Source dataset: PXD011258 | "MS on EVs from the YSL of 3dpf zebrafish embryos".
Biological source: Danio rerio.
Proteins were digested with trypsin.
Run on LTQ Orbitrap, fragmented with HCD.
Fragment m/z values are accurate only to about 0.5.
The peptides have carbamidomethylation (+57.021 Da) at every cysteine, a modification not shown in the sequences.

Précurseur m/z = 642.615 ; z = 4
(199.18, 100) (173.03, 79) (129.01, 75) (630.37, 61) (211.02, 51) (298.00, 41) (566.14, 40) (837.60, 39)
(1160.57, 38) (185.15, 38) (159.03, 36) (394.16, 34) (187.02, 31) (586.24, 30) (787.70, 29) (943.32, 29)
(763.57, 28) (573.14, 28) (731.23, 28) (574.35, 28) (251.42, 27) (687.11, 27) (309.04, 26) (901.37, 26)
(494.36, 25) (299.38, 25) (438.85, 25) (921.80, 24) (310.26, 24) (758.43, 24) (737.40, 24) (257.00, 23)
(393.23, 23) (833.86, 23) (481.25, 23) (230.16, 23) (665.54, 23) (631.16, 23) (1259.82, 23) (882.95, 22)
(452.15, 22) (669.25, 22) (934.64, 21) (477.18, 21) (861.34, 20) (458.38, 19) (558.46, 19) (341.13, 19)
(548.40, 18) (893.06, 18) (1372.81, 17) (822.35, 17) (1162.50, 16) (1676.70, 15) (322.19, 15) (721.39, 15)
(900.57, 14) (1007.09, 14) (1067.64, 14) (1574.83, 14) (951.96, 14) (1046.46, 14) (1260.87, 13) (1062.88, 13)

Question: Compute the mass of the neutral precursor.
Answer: It is 2566.431 Da, since (m/z − 1.00728) × 4 gives that value.

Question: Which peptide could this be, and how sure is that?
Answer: LLEPLVTQVTTLVNSSNKGPSNKK (confidence 99%)

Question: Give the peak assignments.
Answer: {"573.14": "y5", "758.43": "y7", "1046.46": "y10", "1160.57": "y11", "1259.82": "y12", "1372.81": "y13", "687.11": "y13(2+)", "737.40": "y14(2+)", "1574.83": "y15", "787.70": "y15(2+)", "837.60": "y16(2+)", "901.37": "y17(2+)", "951.96": "y18(2+)", "566.14": "b5", "129.01": "y1-H2O", "199.18": "a2", "458.38": "y13(3+) or y4-H2O", "630.37": "y6 or y12(2+)", "1260.87": "y12+i"}

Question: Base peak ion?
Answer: The peak at m/z 199.18 is a2: the first 2 residues (LL), charge 1+, minus CO.